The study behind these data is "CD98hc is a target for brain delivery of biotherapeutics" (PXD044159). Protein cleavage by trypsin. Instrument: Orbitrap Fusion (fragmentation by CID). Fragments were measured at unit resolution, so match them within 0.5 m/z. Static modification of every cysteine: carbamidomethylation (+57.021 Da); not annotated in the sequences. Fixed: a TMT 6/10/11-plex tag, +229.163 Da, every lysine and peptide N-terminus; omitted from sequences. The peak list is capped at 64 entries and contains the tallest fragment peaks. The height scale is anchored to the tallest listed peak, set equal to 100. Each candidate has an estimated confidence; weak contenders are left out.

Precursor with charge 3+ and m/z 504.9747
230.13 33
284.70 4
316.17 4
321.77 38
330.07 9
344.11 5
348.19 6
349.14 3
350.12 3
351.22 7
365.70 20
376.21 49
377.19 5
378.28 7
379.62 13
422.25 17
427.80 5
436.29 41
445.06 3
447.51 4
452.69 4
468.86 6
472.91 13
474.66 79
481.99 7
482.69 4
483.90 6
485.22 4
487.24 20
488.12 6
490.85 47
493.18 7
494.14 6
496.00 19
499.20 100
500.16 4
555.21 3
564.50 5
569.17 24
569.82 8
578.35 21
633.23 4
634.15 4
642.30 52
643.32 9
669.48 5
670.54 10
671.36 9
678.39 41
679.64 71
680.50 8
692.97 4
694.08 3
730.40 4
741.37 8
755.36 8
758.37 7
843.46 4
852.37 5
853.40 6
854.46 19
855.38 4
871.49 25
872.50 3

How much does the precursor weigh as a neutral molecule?
Neutral mass: 1511.902 Da; formula: (m/z − 1.00728) × 3.

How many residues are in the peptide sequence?
Residue count: 8.

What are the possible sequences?
RLCVLHEK (99%)

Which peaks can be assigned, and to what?
321.77 → y3++
330.07 → b3++
376.21 → y1
377.19 → y1 M+1
378.28 → y4++
379.62 → b4++
436.29 → b5++
487.24 → y2-H2O
488.12 → y2-H2O M+1
569.17 → b7++
642.30 → y3
643.32 → y3 M+1
741.37 → b4-NH3
755.36 → y4
758.37 → b4
854.46 → y5
855.38 → y5 M+1
871.49 → b5
872.50 → b5 M+1

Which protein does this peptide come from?
Albumin (ALB, P02769, Bos taurus), residues 482 to 489.

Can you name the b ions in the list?
b3, b4, b5 and b7.

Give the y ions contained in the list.
y1, y3, y4 and y5.